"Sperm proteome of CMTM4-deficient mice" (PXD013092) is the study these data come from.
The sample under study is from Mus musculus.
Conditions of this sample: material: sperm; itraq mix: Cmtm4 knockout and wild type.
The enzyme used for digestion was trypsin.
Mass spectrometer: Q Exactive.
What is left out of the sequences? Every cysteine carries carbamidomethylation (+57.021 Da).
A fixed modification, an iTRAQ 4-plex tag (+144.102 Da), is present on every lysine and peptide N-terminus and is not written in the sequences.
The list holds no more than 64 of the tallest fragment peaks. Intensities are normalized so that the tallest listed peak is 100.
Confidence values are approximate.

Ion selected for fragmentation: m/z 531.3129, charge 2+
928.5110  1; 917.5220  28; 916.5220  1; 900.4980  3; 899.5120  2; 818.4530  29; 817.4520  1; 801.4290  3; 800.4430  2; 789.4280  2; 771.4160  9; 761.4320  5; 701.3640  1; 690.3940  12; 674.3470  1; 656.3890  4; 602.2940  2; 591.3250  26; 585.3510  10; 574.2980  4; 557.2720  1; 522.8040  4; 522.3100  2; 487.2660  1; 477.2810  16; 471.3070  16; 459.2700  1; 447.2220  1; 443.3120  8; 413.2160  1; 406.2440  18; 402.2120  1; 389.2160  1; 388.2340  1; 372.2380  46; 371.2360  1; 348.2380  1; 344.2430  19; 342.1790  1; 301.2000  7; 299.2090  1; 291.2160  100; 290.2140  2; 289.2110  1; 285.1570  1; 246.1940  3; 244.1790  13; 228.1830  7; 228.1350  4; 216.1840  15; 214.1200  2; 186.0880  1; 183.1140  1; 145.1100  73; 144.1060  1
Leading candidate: VGAVNADK
Probability: 0.99
Modified residues: only the fixed ones
Elemental formula: C40[13C]6H80N12[15N]2O14
Calculated monoisotopic mass: 1060.6120 Da
Error: -0.7 ppm
Share of listed intensity explained: 87%
Bonds covered: 7 of 7
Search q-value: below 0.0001
Taxon: Mus musculus
Measured neutral mass: 1060.611 Da
Order not fixed by the main ion series: none
What each peak is: 291.2160: y1, 406.2440: y2, 477.2810: y3, 591.3250: y4, 690.3940: y5, 761.4320: y6, 818.4530: y7, 244.1790: b1, 301.2000: b2, 372.2380: b3, 471.3070: b4, 585.3510: b5, 656.3890: b6, 771.4160: b7, 388.2340: y2-H2O, 389.2160: y2-NH3, 459.2700: y3-H2O, 574.2980: y4-NH3, 800.4430: y7-H2O, 801.4290: y7-NH3, 216.1840: a1, 344.2430: a3, 443.3120: a4, 522.3100: precursor-H2O 2+, 522.8040: precursor-NH3 2+, 186.0880: int. NA, 214.1200: int. VN, 228.1350: int. GAV, 285.1570: int. AVN, 342.1790: int. GAVN, 145.1100: intact tag